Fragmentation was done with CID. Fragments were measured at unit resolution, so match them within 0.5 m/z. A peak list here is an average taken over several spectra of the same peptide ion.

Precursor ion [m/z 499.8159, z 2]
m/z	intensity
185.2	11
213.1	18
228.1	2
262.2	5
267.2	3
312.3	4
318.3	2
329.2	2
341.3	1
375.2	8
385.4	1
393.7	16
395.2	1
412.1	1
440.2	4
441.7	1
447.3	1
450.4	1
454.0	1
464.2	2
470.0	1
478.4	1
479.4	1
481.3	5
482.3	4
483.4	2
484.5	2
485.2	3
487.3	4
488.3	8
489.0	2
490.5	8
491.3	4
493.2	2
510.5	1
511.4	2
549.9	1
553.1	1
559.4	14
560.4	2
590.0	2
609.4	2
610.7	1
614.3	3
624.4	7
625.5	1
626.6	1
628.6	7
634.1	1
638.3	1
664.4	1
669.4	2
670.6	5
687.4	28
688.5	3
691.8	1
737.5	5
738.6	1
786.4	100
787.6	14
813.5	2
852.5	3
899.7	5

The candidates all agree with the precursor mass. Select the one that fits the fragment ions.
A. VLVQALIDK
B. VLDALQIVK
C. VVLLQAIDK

A (VLVQALIDK). How many b and y ions does each candidate match? 16 for A, 7 for B and 10 for C.

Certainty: confident, 99%
Fragment ions: 185.2 = a2, 213.1 = b2, 262.2 = y2, 312.3 = b3, 375.2 = y3, 393.7 = y7 2+, 440.2 = b4, 488.3 = y4, 493.2 = b5-H2O, 511.4 = b5, 559.4 = y5, 560.4 = y5 iso1, 624.4 = b6, 625.5 = b6 iso1, 687.4 = y6, 688.5 = y6 iso1, 737.5 = b7, 738.6 = b7 iso1, 786.4 = y7, 787.6 = y7 iso1, 852.5 = b8, 899.7 = y8